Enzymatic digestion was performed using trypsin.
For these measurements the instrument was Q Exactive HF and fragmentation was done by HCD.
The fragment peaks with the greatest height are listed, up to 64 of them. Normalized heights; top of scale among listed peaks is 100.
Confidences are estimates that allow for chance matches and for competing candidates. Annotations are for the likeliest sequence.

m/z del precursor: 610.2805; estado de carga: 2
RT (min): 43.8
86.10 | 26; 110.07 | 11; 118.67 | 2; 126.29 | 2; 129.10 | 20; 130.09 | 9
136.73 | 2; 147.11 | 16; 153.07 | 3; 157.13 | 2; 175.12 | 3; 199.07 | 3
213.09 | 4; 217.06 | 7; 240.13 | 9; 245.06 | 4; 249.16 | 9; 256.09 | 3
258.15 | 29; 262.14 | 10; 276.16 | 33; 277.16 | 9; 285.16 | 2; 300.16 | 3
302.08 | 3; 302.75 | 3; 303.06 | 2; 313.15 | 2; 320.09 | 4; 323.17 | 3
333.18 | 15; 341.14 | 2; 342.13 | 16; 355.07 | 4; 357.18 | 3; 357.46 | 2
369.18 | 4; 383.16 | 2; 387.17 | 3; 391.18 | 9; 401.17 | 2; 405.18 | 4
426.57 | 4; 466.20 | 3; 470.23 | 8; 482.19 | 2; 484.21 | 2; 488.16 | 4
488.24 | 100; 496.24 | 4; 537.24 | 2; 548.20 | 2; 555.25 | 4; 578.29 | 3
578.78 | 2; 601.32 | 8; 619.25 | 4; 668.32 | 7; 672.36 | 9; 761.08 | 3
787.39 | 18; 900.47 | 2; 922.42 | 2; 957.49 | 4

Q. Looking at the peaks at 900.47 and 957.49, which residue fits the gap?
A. The gap comes to 57.02. The residue that fits is glycine (G), residue mass 57.02.

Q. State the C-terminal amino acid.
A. The residue is lysine (K).

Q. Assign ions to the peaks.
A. 86.10 is imm. L/I; 129.10 is y1-H2O; 130.09 is y1-NH3; 147.11 is y1; 199.07 is b2-CH4SO; 213.09 is int(PD); 245.06 is b2-H2O; 256.09 is b3-CH4SO; 258.15 is y2-H2O; 276.16 is y2; 300.16 is int(LDA); 302.08 is b3-H2O; 303.06 is b3-NH3; 320.09 is b3; 342.13 is int(PDE); 357.18 is int(GLDA); 369.18 is b4-CH4SO; 391.18 is y3; 401.17 is int(N[+0.9840]GLD); 470.23 is y4-H2O; 484.21 is b5-CH4SO; 488.24 is y4; 548.20 is b5; 555.25 is b6-CH4SO; 578.29 is precursor-CH4SO++; 601.32 is y5; 619.25 is b6; 668.32 is b7-CH4SO; 672.36 is y6; 787.39 is y7; 900.47 is y8; 957.49 is y9

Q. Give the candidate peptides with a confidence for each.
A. M[+15.9949]N[+0.9840]GLDAIPDEK (confidence 99%)

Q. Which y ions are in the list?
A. y1, y2, y3, y4, y5, y6, y7, y8 and y9.

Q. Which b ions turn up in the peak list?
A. b3, b5 and b6.

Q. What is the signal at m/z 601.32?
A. The peak at m/z 601.32 belongs to y5, i.e. the last 5 residues (IPDEK), charge 1+.

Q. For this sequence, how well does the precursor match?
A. Theoretical m/z = 610.2792, thus error = +2.2 ppm.